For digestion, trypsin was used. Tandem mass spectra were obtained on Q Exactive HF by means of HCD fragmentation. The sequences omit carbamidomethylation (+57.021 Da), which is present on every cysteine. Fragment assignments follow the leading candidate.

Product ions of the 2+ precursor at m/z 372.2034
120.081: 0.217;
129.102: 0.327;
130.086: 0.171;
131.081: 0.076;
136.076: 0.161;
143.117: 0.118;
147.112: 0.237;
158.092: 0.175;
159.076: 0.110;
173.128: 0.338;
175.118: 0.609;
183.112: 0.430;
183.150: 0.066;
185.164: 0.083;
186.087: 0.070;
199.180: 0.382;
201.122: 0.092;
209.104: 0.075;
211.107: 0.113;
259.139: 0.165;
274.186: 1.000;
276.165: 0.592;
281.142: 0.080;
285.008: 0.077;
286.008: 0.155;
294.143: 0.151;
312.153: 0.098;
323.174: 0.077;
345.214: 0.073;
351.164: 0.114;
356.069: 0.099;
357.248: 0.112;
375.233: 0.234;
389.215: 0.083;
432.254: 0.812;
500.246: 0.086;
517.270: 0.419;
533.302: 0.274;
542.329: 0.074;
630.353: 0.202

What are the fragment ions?
y4 432.254; y1 175.118; y2 276.165; a2 183.112; internal-VT-CO 173.128; y5 533.302; y3 375.233; y1-NH3 158.092; y2-NH3 259.139; b3-H2O 294.143; b4-H2O 351.164; b2 211.107; internal-TG 159.076; b3 312.153; internal-VT 201.122; internal-TG-CO 131.081

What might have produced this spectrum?
[-17.0265]-QVTGVTR (almost certain)

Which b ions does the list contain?
b2 and b3.